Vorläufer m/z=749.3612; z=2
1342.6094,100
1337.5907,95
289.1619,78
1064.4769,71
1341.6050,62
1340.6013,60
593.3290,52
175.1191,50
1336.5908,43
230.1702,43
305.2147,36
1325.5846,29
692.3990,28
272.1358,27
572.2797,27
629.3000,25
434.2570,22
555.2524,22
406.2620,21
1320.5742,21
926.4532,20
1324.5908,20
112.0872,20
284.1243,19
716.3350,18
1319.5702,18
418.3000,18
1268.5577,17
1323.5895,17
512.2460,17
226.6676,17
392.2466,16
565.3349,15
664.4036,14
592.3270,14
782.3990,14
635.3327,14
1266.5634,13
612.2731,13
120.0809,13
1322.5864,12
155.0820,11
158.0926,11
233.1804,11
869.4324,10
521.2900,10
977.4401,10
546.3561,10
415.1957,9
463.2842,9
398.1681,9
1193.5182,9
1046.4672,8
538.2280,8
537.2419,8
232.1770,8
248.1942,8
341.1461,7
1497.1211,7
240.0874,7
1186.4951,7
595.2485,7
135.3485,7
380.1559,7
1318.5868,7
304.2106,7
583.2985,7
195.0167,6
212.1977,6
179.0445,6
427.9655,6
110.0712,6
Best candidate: (tmtpro)-ESGGFSGPGENR
ID confidence: 99%
Modifications: a TMTpro tag on the N-terminus
Monoisotopic mass: 1496.7180 Da
Precursor error: -6.8 ppm
Matched intensity: 38%
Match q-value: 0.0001
Protein match: RNA-binding protein EWS (EWSR1, Q01844)
Measured neutral mass: 1496.708 Da
Labelled peaks:
112.0872: imm R-NH3
120.0809: imm F
158.0926: y1-NH3+
175.1191: y1+
272.1358: y2-NH3+
284.1243: internal PGE
289.1619: y2+
305.2147: intact tag
341.1461: internal GPGE
398.1681: internal PGEN
406.2620: a1+
434.2570: b1+
521.2900: b2+
555.2524: y5-NH3+
572.2797: y5+
612.2731: y6-NH3+
629.3000: y6+
635.3327: b4+
716.3350: y7+
782.3990: b5+
869.4324: b6+
926.4532: b7+
977.4401: y10+
1046.4672: y11-H2O+
1064.4769: y11+

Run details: Sample: Homo sapiens. Cleaved with trypsin. MS/MS on Orbitrap Exploris 480, fragmentation by HCD.